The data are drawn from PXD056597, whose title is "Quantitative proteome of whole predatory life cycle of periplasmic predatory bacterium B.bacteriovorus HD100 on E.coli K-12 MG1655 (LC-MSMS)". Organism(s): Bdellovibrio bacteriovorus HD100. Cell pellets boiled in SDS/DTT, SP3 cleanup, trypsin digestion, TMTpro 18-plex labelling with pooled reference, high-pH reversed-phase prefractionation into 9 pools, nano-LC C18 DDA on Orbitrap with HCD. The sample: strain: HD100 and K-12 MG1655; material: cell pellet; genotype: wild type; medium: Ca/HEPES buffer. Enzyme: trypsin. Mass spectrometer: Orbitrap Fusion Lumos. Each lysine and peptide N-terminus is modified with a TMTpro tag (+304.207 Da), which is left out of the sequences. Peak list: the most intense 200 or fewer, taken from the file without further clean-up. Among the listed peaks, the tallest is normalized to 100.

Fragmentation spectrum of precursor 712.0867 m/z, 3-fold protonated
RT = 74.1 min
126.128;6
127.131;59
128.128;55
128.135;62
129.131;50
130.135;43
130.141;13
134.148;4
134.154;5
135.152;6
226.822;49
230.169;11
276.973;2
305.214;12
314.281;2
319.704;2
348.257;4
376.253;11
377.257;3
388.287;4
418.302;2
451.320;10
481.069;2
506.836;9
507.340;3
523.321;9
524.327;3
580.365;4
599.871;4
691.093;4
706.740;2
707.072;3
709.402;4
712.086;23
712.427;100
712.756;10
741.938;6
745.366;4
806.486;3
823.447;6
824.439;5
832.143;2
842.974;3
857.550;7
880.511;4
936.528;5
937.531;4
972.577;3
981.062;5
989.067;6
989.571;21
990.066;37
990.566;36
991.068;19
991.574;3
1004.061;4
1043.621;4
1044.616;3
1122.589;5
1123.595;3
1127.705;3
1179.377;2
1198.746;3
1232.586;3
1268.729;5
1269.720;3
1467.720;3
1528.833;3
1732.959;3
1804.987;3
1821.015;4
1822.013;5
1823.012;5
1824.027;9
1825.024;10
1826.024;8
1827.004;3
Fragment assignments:
451.320  y1
580.365  y2
506.836  y3 2+
1127.705  y4
1198.746  y5
599.871  y5 2+
806.486  y8 2+
376.253  b1
523.321  b2
709.402  b3
823.447  b4
936.528  b5
1122.589  b7
989.571  b6-H2O
348.257  a1
712.086  p 3+
305.214  intact tag
126.128  reporter
127.131  reporter
128.128  reporter
128.135  reporter
129.131  reporter
130.135  reporter
130.141  reporter
134.148  reporter
134.154  reporter
135.152  reporter
377.257  b1 iso1
507.340  y3 2+ iso1
524.327  b2 iso1
937.531  b5 iso1
1123.595  b7 iso1
Proposed peptide: AFWNIADKEK (99%)
Modified residues: only the fixed ones | Molecular formula: C81[13C]21H159N17[15N]6O25 | Theoretical neutral mass: 2133.2404 Da | Intensity explained: 52% | Backbone bonds with an ion: 9 of 9 | Taxon: Bdellovibrio bacteriovorus | Observed mass: 2133.238 Da | Stretches of unproven order: none